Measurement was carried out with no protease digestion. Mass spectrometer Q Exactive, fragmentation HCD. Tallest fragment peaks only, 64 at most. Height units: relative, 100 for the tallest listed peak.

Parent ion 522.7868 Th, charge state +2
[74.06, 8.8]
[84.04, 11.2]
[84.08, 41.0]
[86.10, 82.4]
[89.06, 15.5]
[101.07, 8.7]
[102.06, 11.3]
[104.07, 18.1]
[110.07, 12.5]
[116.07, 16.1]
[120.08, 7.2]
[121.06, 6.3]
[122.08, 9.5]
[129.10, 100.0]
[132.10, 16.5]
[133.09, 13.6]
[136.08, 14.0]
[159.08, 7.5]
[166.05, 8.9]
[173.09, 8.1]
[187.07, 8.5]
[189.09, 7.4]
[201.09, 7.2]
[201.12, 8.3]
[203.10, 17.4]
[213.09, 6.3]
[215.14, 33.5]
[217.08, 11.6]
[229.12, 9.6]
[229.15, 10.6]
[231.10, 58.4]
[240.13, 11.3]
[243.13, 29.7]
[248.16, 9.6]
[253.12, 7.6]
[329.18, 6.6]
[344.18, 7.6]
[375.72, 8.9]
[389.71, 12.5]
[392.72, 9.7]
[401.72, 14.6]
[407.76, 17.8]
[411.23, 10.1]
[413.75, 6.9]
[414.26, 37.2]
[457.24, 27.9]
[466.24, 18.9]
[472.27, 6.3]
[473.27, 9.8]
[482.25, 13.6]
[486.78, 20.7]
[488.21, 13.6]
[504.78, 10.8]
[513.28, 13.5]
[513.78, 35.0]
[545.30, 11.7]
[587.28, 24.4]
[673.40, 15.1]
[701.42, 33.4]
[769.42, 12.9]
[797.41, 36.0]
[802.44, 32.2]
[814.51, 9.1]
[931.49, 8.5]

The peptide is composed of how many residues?
9 residues in total.

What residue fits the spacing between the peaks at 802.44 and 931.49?
That is a gap of 129.05, so it matches glutamate (E) (residue mass 129.04).

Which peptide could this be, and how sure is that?
LEEKDRAAL [99%]

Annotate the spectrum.
132.10 y1
545.30 y5
673.40 y6
802.44 y7
401.72 y7^2
931.49 y8
466.24 y8^2
243.13 b2
457.24 b8^2
392.72 y7-H2O^2
215.14 a2
344.18 a3
513.78 p-H2O^2
84.04 imm. E-H2O
84.08 imm. K-NH3
86.10 imm. L/I
102.06 imm. E

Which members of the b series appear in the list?
b2 and b8.

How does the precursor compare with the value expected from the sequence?
Calc. m/z 522.7878, error -2.0 ppm.

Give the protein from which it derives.
Uncharacterized aarF domain-containing protein kinase 5 (ADCK5, Q3MIX3), residues 389 to 397.

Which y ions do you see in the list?
y1, y5, y6, y7 and y8.